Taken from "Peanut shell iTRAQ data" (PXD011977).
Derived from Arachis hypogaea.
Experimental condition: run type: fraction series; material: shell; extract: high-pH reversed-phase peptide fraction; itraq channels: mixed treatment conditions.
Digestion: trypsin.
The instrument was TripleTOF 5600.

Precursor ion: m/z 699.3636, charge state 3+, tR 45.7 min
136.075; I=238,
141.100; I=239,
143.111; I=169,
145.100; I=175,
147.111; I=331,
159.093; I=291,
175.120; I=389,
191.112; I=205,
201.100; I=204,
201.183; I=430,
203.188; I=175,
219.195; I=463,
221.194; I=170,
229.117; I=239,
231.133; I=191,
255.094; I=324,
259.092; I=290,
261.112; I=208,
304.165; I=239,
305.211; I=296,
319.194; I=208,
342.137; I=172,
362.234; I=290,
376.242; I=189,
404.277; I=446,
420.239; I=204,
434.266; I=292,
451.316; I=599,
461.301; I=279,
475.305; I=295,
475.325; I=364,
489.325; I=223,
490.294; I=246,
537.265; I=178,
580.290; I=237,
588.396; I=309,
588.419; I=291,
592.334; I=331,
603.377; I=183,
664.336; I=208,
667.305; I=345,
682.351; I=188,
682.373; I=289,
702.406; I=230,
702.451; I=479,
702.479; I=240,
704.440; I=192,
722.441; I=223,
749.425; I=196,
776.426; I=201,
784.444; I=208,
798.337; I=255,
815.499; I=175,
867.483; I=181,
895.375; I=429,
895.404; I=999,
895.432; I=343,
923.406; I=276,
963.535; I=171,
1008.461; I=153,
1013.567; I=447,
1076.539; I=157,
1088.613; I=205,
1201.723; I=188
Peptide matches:
- [iTRAQ8plex]-VAINLSADLPMSFEER, probability 0.99
PTMs: an iTRAQ 8-plex tag on the N-terminus; Theoretical neutral mass: 2095.0926 Da; Precursor error: -11.3 ppm; Intensity explained: 24%; Backbone bonds with an ion: 10 of 15
Labelled peaks: y1 at 175.12, y2 at 304.17, b1 at 404.28, b2 at 475.33, b3 at 588.40, y5 at 667.31, b4 at 702.45, y6 at 798.34, y7 at 895.40, b8 at 1088.61, b9 at 1201.72